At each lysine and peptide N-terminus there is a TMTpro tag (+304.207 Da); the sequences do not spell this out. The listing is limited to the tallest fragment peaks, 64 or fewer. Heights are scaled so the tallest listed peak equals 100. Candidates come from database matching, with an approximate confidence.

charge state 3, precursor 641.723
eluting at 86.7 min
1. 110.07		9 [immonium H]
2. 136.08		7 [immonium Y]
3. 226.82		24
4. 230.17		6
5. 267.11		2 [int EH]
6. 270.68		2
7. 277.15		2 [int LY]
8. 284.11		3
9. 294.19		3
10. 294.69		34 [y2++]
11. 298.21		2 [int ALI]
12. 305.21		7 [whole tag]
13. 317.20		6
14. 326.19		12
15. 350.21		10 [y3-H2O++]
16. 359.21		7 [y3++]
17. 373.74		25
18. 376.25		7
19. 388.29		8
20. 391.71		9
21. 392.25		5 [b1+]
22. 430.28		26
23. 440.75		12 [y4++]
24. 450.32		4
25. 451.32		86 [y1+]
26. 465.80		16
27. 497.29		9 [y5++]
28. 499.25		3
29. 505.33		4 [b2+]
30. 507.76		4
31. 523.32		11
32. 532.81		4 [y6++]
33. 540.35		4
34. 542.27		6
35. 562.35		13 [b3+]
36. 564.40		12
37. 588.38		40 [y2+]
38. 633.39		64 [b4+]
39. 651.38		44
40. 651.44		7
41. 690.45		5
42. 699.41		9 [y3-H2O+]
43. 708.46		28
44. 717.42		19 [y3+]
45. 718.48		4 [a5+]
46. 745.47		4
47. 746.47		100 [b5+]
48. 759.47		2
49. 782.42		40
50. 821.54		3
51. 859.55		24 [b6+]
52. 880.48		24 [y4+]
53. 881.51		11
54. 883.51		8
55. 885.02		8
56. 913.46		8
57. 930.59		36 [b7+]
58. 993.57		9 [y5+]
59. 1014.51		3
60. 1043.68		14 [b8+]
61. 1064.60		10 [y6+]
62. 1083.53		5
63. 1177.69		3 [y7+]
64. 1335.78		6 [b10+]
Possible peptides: {"SLGALIALYEHK": "firm, 99%"}
Modifications: only the fixed ones; Chemical formula: C77[13C]14H149N17[15N]4O23; Calculated mass: 1922.1486 Da; Termini: one end was not made by the enzyme; Order not shown by the fragments: none

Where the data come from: Digestion protease: trypsin. Measured on Orbitrap Fusion Lumos.